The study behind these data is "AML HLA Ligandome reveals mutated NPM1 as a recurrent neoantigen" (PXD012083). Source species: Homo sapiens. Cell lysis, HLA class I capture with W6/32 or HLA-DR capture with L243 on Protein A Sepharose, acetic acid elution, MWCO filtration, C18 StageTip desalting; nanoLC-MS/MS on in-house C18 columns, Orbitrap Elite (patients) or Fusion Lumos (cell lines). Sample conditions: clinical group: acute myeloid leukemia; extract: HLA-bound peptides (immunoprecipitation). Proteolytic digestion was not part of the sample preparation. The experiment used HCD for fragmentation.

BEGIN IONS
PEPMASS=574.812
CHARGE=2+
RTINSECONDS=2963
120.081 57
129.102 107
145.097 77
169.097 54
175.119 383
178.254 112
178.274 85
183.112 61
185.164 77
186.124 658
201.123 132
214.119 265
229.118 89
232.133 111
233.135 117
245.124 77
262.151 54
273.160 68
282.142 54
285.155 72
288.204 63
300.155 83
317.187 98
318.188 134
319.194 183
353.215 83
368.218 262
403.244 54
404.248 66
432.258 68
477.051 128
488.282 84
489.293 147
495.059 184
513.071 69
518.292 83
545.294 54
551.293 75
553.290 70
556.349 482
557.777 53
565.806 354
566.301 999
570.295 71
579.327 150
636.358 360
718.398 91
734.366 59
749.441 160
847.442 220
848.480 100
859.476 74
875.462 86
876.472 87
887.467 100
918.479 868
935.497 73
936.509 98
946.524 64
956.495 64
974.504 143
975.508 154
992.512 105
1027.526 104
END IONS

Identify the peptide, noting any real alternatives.
- NVAERFGISR | 0.99

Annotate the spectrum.
- y1, 175.12
- y2, 262.15
- y4, 432.26
- y5, 579.33
- y6^2+, 368.22
- y8, 935.50
- b2, 214.12
- b3, 285.16
- b5, 570.30
- b8, 887.47
- b9, 974.50
- y2-NH3, 245.12
- y6-NH3, 718.40
- y7-NH3, 847.44
- y8-NH3, 918.48
- b9-H2O, 956.50
- a2, 186.12
- a8, 859.48
- precursor-H2O^2+, 565.81
- precursor-NH3^2+, 566.30
- int IS-H2O, 183.11
- int IS, 201.12
- int VAE, 300.16
- imm(F), 120.08
- b9 13C, 975.51

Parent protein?
3-ketoacyl-CoA thiolase, peroxisomal (ACAA1, P09110), residues 187 to 196.

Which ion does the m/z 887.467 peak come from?
Identity of m/z 887.467: b8 - the first 8 residues (NVAERFGI), charge 1+.

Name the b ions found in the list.
b2, b3, b5, b8 and b9.

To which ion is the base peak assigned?
Peak at m/z 566.301, assigned precursor-NH3^2+: the whole peptide after loss of ammonia.